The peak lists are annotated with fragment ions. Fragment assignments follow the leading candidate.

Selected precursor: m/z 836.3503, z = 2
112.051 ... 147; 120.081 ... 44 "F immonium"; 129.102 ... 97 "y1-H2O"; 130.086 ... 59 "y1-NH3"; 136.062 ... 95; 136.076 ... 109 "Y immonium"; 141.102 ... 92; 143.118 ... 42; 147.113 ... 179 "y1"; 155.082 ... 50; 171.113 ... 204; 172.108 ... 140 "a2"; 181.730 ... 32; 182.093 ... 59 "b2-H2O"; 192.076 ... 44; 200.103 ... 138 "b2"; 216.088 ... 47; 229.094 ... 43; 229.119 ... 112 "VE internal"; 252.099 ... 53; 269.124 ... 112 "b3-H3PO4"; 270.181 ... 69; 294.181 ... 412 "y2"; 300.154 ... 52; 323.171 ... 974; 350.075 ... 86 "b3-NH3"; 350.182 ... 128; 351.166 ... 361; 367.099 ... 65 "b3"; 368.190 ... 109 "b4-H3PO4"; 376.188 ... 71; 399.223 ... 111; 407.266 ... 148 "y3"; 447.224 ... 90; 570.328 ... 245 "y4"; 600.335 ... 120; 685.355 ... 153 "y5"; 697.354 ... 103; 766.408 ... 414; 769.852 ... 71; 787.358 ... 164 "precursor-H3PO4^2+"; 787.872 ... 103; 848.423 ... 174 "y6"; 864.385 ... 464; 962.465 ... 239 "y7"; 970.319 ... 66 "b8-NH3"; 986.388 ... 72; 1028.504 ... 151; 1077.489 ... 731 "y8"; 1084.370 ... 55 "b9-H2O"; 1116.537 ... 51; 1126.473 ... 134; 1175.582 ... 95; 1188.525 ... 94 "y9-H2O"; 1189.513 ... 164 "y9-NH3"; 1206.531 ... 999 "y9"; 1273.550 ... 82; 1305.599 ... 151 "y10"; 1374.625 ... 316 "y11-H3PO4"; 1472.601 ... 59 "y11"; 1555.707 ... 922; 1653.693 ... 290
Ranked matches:
  QAS[+79.9663]VEDNYDYLFK	high
Modifications: phosphorylation on S3
Formula: C72H103N16O28P
Precursor mass error: -0.3 ppm
Share of listed intensity explained: 49%
Protein's organism: Exaiptasia diaphana

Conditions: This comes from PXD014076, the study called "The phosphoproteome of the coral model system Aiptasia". Sample: Exaiptasia diaphana. Conditions of this sample: material: whole anemones; extract: TiO2 phosphopeptide enrichment after high pH fractionation. Proteins were cut into peptides with trypsin. Note that fragments of known charge are reported as if singly charged.